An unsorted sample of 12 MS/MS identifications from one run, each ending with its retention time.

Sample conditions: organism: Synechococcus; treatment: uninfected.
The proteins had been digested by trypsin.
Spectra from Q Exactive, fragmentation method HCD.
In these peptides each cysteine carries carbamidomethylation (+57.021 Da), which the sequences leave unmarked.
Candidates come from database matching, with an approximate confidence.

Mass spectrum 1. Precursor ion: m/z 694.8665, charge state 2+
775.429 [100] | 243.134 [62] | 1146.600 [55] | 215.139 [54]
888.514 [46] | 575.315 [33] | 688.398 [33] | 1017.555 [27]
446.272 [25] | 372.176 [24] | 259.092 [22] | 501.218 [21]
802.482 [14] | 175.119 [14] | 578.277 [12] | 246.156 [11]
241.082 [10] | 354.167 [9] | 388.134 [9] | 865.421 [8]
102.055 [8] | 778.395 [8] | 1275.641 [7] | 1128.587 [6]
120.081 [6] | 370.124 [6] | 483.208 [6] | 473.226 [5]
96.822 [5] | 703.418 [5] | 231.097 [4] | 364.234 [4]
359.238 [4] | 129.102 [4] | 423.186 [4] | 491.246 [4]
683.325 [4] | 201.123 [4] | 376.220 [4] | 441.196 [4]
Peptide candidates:
- LEEELSLESIAR: secure
Labelled peaks: 175.119 -> y1 | 246.156 -> y2 | 359.238 -> y3 | 446.272 -> y4 | 575.315 -> y5 | 688.398 -> y6 | 775.429 -> y7 | 888.514 -> y8 | 1017.555 -> y9 | 1146.600 -> y10 | 1275.641 -> y11 | 243.134 -> b2 | 372.176 -> b3 | 501.218 -> b4 | 1128.587 -> y10-H2O | 354.167 -> b3-H2O | 483.208 -> b4-H2O | 683.325 -> b6-H2O | 215.139 -> a2 | 473.226 -> a4 | 201.123 -> internal-LS | 231.097 -> internal-EE-CO | 241.082 -> internal-EE-H2O | 259.092 -> internal-EE | 370.124 -> internal-EEE-H2O | 388.134 -> internal-EEE | 102.055 -> imm E
Likely also present: LLHPELVIDDASSLSDTQK (3+, m/z 694.36): 364.234 -> b3 | 376.220 -> y3 | 491.246 -> y4 | 578.277 -> y5 | 703.418 -> b6 | 778.395 -> y7 | 802.482 -> b7 | 865.421 -> y8
Recorded at 157.3 min

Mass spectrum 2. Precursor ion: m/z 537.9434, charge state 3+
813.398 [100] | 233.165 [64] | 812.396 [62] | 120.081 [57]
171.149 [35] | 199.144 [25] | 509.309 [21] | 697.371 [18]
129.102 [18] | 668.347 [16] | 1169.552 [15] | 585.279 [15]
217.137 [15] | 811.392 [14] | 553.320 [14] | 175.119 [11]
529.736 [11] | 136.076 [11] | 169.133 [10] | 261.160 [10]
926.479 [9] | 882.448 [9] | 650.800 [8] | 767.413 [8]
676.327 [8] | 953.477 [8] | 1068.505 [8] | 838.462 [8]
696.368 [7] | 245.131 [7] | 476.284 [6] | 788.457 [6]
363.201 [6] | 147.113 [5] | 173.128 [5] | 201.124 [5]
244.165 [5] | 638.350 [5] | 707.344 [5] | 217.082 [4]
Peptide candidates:
- VVIMTDADVDGAHIR: secure
Labelled peaks: 175.119 -> y1 | 553.320 -> y5 | 668.347 -> y6 | 767.413 -> y7 | 882.448 -> y8 | 953.477 -> y9 | 1068.505 -> y10 | 1169.552 -> y11 | 585.279 -> y11^2 | 650.800 -> y12^2 | 707.344 -> y13^2 | 199.144 -> b2 | 171.149 -> a2
Recorded at 122.7 min

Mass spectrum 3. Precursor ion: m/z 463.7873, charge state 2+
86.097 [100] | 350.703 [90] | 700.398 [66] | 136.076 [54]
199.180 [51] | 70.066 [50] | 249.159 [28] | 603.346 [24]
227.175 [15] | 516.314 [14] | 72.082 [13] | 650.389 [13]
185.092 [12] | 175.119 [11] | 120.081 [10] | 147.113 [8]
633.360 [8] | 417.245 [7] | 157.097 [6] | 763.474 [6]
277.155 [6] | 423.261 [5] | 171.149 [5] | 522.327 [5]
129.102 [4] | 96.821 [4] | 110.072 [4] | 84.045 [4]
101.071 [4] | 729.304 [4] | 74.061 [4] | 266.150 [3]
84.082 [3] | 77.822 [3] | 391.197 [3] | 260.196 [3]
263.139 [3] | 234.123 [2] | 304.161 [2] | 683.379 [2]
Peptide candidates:
- ILPSVLER: secure
Labelled peaks: 175.119 -> y1 | 304.161 -> y2 | 417.245 -> y3 | 516.314 -> y4 | 603.346 -> y5 | 700.398 -> y6 | 350.703 -> y6^2 | 227.175 -> b2 | 199.180 -> a2 | 157.097 -> internal-PS-CO | 185.092 -> internal-PS | 70.066 -> imm P | 72.082 -> imm V | 84.045 -> imm E-H2O | 86.097 -> imm L/I
Likely also present: YLQVYLK (2+, m/z 463.77): 147.113 -> y1 | 260.196 -> y2 | 277.155 -> b2 | 423.261 -> y3 | 522.327 -> y4 | 650.389 -> y5 | 763.474 -> y6
Recorded at 117.3 min

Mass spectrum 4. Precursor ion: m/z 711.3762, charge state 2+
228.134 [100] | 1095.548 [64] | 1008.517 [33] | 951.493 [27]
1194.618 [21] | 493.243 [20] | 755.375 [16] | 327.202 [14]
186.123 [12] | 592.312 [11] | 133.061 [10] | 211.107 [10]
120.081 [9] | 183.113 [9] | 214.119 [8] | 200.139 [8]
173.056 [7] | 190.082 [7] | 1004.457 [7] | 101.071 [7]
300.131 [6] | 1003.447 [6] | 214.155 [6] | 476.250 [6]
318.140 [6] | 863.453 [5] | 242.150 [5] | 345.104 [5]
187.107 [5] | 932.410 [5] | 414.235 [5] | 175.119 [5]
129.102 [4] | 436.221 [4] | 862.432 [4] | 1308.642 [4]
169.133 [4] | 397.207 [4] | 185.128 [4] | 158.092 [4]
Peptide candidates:
- INVSGPVYVGGMTK: secure
Labelled peaks: 436.221 -> y4 | 493.243 -> y5 | 592.312 -> y6 | 755.375 -> y7 | 951.493 -> y9 | 476.250 -> y9^2 | 1008.517 -> y10 | 1095.548 -> y11 | 1194.618 -> y12 | 228.134 -> b2 | 327.202 -> b3 | 414.235 -> b4 | 129.102 -> y1-H2O | 211.107 -> b2-NH3 | 397.207 -> b4-NH3 | 200.139 -> a2 | 186.123 -> internal-NV-CO | 187.107 -> internal-VS | 214.119 -> internal-NV
Recorded at 129.2 min

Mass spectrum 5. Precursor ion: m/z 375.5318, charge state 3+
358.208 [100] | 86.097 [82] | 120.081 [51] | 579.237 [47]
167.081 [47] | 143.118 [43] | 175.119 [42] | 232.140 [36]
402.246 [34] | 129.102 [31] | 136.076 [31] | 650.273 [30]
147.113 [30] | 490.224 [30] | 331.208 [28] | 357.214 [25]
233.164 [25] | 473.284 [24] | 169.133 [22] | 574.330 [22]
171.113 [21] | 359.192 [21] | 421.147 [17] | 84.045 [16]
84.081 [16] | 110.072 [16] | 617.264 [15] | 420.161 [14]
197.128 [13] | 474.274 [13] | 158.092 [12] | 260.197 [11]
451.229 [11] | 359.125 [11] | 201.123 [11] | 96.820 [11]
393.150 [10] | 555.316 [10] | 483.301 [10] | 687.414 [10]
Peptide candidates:
- QDGHLTAAVGR: secure
Labelled peaks: 175.119 -> y1 | 232.140 -> y2 | 331.208 -> y3 | 402.246 -> y4 | 473.284 -> y5 | 574.330 -> y6 | 687.414 -> y7 | 158.092 -> y1-NH3 | 420.161 -> b4-H2O | 421.147 -> b4-NH3 | 357.214 -> internal-LTAA | 84.045 -> imm Q-NH3 | 86.097 -> imm L/I | 110.072 -> imm H
Recorded at 53.7 min

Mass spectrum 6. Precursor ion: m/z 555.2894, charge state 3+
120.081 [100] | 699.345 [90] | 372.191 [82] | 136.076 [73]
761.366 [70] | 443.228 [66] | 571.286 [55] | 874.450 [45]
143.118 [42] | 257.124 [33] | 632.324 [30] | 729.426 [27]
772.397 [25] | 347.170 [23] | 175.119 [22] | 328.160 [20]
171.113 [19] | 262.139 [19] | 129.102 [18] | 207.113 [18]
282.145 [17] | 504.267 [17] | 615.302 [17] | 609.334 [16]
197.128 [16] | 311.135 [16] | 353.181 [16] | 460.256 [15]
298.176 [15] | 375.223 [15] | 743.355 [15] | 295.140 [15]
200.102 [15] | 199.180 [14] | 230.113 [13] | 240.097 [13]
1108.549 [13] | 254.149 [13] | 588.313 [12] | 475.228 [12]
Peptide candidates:
- GLTQGVAYLEQEIDK: secure
Labelled peaks: 262.139 -> y2 | 375.223 -> y3 | 504.267 -> y4 | 632.324 -> y5 | 761.366 -> y6 | 874.450 -> y7 | 1108.549 -> y9 | 171.113 -> b2 | 129.102 -> y1-H2O | 615.302 -> y5-NH3 | 743.355 -> y6-H2O | 254.149 -> b3-H2O | 609.334 -> b7-H2O | 772.397 -> b8-H2O | 143.118 -> a2 | 136.076 -> imm Y
Recorded at 199.4 min

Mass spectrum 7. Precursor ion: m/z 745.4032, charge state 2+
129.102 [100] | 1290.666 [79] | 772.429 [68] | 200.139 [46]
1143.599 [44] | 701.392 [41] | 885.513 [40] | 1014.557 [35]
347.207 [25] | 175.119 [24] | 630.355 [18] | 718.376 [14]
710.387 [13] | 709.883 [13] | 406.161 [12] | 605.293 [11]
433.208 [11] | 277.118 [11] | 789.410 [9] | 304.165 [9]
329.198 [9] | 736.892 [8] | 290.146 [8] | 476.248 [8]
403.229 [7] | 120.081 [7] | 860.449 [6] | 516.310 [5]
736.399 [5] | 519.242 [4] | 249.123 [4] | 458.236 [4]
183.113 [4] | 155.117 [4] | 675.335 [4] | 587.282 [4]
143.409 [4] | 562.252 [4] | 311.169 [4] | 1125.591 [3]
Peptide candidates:
- AKFEELAANLIDR: secure
Labelled peaks: 175.119 -> y1 | 290.146 -> y2 | 403.229 -> y3 | 516.310 -> y4 | 630.355 -> y5 | 701.392 -> y6 | 772.429 -> y7 | 885.513 -> y8 | 1014.557 -> y9 | 1143.599 -> y10 | 1290.666 -> y11 | 709.883 -> y12^2 | 200.139 -> b2 | 347.207 -> b3 | 476.248 -> b4 | 605.293 -> b5 | 718.376 -> b6 | 789.410 -> b7 | 860.449 -> b8 | 1125.591 -> y10-H2O | 183.113 -> b2-NH3 | 329.198 -> b3-H2O | 458.236 -> b4-H2O | 587.282 -> b5-H2O | 736.399 -> precursor-H2O^2 | 736.892 -> precursor-NH3^2 | 249.123 -> internal-FE-CO | 277.118 -> internal-FE | 406.161 -> internal-FEE | 519.242 -> internal-FEEL | 120.081 -> imm F | 710.387 -> y12^2 M+1
Recorded at 171.8 min

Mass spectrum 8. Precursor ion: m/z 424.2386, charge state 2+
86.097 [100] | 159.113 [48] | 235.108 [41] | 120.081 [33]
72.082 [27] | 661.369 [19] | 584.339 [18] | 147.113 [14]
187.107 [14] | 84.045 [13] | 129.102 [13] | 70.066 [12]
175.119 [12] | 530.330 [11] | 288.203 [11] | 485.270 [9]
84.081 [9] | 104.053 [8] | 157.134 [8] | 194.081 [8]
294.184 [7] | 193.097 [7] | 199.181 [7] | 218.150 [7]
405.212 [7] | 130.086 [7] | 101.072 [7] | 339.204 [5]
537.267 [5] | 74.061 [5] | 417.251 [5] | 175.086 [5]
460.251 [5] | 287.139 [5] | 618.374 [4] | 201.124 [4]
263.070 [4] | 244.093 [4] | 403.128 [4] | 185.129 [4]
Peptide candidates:
- SVMLEIR: secure
Labelled peaks: 175.119 -> y1 | 288.203 -> y2 | 530.330 -> y4 | 661.369 -> y5 | 187.107 -> b2 | 159.113 -> a2 | 72.082 -> imm V | 84.045 -> imm E-H2O | 86.097 -> imm L/I | 104.053 -> imm M
Recorded at 109.2 min

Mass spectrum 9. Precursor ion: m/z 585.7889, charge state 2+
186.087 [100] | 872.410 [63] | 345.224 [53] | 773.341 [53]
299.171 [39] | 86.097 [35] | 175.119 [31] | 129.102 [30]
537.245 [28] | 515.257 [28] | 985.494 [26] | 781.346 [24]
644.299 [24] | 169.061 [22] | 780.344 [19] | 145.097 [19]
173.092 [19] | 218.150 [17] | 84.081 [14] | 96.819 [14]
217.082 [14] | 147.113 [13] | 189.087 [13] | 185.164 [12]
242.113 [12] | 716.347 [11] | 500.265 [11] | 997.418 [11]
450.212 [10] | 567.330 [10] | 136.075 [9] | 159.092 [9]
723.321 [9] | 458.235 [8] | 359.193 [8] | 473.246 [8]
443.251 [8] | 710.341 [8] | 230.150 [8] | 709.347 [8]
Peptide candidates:
- GQIVEEGPGER: secure
Labelled peaks: 175.119 -> y1 | 458.235 -> y4 | 515.257 -> y5 | 644.299 -> y6 | 773.341 -> y7 | 872.410 -> y8 | 985.494 -> y9 | 186.087 -> b2 | 299.171 -> b3 | 169.061 -> b2-NH3 | 86.097 -> imm L/I
Likely also present: ATSEGWSGM[Oxidation]AR (2+, m/z 584.76): 173.092 -> b2 | 450.212 -> y4 | 537.245 -> y5 | 723.321 -> y6 | 780.344 -> y7
Recorded at 59.7 min

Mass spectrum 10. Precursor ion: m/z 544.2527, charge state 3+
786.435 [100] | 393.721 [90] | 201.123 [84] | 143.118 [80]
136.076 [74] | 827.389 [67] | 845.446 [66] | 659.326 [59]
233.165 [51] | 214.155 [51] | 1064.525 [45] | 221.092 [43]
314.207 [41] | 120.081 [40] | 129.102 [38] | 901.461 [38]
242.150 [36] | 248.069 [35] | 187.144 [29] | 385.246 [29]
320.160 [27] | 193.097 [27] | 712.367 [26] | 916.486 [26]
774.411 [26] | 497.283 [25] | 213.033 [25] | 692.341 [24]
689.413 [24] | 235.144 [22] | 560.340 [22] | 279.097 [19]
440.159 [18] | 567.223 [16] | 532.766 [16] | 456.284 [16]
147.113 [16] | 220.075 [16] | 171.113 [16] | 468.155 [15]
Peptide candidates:
- SCGYVYDPEEGVKK: secure
Labelled peaks: 147.113 -> y1 | 560.340 -> y5 | 786.435 -> y7 | 393.721 -> y7^2 | 901.461 -> y8 | 1064.525 -> y9 | 532.766 -> y9^2 | 692.341 -> y12^2 | 248.069 -> b2 | 468.155 -> b4 | 567.223 -> b5 | 129.102 -> y1-H2O | 220.075 -> a2 | 440.159 -> a4 | 320.160 -> internal-GYV | 136.076 -> imm Y
Recorded at 88.9 min

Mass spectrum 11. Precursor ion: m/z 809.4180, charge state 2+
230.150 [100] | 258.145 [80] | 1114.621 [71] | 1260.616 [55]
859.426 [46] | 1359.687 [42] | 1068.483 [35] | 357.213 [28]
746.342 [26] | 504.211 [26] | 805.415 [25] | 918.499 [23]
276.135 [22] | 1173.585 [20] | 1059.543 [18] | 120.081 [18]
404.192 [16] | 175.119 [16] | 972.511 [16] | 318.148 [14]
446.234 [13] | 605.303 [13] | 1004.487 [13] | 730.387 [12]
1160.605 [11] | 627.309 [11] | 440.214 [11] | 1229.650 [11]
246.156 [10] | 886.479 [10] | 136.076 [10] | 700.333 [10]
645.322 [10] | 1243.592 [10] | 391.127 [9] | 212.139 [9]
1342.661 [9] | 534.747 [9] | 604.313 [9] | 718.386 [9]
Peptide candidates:
- LGM[Oxidation]ADPVLSLSGASQR: secure
Labelled peaks: 175.119 -> y1 | 605.303 -> y6 | 718.386 -> y7 | 805.415 -> y8 | 918.499 -> y9 | 1114.621 -> y11 | 1229.650 -> y12 | 318.148 -> b3 | 504.211 -> b5 | 700.333 -> b7 | 440.214 -> b5-CH4SO | 258.145 -> internal-LSG | 391.127 -> internal-GM[Oxidation]AD
Recorded at 136.4 min

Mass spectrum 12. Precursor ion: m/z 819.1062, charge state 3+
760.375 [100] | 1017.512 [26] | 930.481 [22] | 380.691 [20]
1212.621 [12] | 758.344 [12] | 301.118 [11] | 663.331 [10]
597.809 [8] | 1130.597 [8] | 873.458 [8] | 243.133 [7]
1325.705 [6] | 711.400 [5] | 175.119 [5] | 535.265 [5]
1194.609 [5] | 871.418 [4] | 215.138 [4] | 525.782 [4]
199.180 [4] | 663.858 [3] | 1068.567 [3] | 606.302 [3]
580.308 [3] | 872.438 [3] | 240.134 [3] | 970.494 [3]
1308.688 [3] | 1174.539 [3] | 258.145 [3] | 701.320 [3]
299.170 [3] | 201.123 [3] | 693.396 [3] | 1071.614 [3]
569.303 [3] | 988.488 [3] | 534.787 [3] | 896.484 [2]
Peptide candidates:
- ELIGQGIANTASGLLSGLPGAGATMR: secure
Labelled peaks: 175.119 -> y1 | 535.265 -> y5 | 606.302 -> y6 | 760.375 -> y8 | 380.691 -> y8^2 | 873.458 -> y9 | 930.481 -> y10 | 1017.512 -> y11 | 1130.597 -> y12 | 243.133 -> b2 | 711.400 -> b7 | 896.484 -> b9 | 1068.567 -> b11 | 1212.621 -> b13 | 1325.705 -> b14 | 580.308 -> b6-H2O | 693.396 -> b7-H2O | 1194.609 -> b13-H2O | 1308.688 -> b14-NH3 | 215.138 -> a2 | 201.123 -> internal-LS | 240.134 -> internal-SGL-H2O | 258.145 -> internal-SGL | 299.170 -> internal-IGQ
Recorded at 226.0 min